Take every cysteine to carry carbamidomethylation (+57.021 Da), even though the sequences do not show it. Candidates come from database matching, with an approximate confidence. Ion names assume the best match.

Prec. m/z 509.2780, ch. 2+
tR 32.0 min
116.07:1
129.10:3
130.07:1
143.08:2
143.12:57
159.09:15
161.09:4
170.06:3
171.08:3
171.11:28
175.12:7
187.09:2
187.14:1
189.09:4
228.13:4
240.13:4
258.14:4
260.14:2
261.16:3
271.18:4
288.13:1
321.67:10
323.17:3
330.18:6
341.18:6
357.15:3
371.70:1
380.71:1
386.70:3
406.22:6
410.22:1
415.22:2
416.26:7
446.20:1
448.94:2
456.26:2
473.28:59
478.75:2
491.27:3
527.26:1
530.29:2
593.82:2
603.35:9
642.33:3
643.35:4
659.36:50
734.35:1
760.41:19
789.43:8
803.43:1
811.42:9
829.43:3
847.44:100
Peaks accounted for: 175.12 (y1 +R), 416.26 (y4 +GAL), 473.28 (y5 +G), 659.36 (y6 +W), 330.18 (y6^2+), 760.41 (y7 +T), 380.71 (y7^2+), 847.44 (y8 +S), 171.11 (b2 +AV), 258.14 (b3 +S), 271.18 (y2-NH3), 456.26 (y5-NH3), 642.33 (y6-NH3), 321.67 (y6-NH3^2+), 371.70 (y7-H2O^2+), 829.43 (y8-H2O), 415.22 (y8-H2O^2+), 240.13 (b3-H2O), 341.18 (b4-H2O), 527.26 (b5-H2O), 143.12 (a2), 161.09 (ST-CO internal), 171.08 (ST-H2O internal), 189.09 (ST internal), 260.14 (TW-CO internal), 288.13 (TW internal), 159.09 (imm. W)
Putative IDs:
#1 AVSTWGGALR (firm)
Modified residues: none; Chemical formula: C45H72N14O13; Calculated mass: 1016.5403 Da; Protein: Mevalonate kinase (MVK, Q03426); Taxon: Homo sapiens; Order taken from the database: A1-V2, G7-L9

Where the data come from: Species: Homo sapiens. Tandem mass spectra were obtained by HCD.